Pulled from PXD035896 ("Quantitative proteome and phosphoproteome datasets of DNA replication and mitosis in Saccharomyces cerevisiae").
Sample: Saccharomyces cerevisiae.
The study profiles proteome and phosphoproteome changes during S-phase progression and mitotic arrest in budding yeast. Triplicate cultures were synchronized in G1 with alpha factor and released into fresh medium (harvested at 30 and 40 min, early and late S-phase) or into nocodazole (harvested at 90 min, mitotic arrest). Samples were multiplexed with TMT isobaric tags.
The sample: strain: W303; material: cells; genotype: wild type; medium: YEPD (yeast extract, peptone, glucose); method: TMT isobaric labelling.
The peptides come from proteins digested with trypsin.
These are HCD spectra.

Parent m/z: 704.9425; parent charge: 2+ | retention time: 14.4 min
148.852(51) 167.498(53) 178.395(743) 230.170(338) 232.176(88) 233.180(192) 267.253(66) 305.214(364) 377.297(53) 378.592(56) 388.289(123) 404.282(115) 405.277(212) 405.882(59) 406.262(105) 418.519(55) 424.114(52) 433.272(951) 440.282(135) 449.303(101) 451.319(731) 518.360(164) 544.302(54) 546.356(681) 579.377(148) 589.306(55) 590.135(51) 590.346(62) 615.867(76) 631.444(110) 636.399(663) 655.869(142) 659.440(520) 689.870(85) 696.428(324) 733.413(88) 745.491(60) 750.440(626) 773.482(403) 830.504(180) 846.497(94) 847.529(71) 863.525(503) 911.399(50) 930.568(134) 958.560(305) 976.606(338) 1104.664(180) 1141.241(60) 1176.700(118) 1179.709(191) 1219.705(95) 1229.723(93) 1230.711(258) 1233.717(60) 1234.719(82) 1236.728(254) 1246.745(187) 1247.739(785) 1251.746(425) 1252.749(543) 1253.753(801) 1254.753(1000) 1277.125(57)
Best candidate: [TMTpro]-QLLNGQK[TMTpro] - confident
Modifications: a TMTpro tag on the N-terminus and a TMTpro tag on K7
Calculated monoisotopic mass: 1407.8695 Da
Bonds covered: 6 of 6
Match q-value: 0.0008
Protein: Large ribosomal subunit protein uL13A (RPL16A, P26784)
Residues: 26-32
Observed mass: 1407.870 Da
Fragment ions:
intact tag	305.21
a1	405.28
b1	433.27
y1	451.32
a2	518.36
b2	546.36
y2	579.38
a3	631.44
y3	636.40
b3	659.44
parent-NH3 2+	696.43
y4-NH3	733.41
a4	745.49
y4	750.44
b4	773.48
b5	830.50
y5-NH3	846.50
y5	863.53
a6	930.57
b6	958.56
y6	976.61